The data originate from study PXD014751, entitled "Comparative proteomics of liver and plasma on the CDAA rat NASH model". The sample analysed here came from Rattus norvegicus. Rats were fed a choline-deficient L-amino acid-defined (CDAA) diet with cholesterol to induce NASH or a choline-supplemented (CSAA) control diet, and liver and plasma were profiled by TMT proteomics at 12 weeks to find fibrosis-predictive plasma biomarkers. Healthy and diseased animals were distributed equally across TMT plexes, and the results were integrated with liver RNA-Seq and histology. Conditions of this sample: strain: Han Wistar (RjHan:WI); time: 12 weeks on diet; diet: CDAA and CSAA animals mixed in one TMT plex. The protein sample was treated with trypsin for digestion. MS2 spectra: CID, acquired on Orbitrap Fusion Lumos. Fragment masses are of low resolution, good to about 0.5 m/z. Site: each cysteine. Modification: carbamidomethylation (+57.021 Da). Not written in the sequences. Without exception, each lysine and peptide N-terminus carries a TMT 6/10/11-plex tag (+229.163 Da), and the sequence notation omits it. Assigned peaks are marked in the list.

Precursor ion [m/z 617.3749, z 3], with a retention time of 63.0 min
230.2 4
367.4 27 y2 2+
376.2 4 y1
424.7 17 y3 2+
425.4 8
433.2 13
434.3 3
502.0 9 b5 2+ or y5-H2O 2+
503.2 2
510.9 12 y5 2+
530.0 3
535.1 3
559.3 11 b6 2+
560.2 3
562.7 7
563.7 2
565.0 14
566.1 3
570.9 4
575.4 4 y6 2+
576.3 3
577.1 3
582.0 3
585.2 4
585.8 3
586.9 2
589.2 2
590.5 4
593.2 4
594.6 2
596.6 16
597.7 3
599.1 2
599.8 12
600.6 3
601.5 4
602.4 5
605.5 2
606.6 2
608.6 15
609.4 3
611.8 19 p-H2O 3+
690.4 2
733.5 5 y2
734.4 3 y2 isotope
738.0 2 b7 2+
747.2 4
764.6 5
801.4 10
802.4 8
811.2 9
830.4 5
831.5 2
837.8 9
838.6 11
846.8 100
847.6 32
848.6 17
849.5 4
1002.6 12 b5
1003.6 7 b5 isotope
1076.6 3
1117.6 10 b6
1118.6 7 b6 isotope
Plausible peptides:
#1 NKEGDDKK [very high]
PTMs: only the fixed ones
Elemental formula: C69[13C]16H144N16[15N]4O24
Calculated mass: 1849.1081 Da
Mass error: -2.8 ppm
Bond coverage: 5 of 7
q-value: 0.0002
Source protein: Zinc finger RNA-binding protein (Zfr, Q562A2)
Order not shown by the fragments: N1-K2, G4-D5